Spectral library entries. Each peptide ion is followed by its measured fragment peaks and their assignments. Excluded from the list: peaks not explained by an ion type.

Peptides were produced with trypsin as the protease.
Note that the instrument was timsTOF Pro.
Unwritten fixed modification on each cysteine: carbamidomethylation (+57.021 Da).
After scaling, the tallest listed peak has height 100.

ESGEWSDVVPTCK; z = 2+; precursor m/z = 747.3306
385.137: 4 b4-H2O
403.148: 7 b4
408.186: 5 y3
460.183: 6 int SGEW
487.231: 4 y4-H2O
505.241: 100 y4
546.253: 4 y9++
571.209: 8 b5-H2O
589.225: 8 b5
604.314: 19 y5
630.289: 5 y11-H2O++
658.248: 12 b6-H2O
676.259: 8 b6
703.378: 15 y6
773.261: 4 b7-H2O
818.403: 21 y7
890.355: 4 b8
891.351: 4 b8 13C
905.435: 27 y8
989.419: 5 b9
1091.514: 27 y9
Est. probability: 99%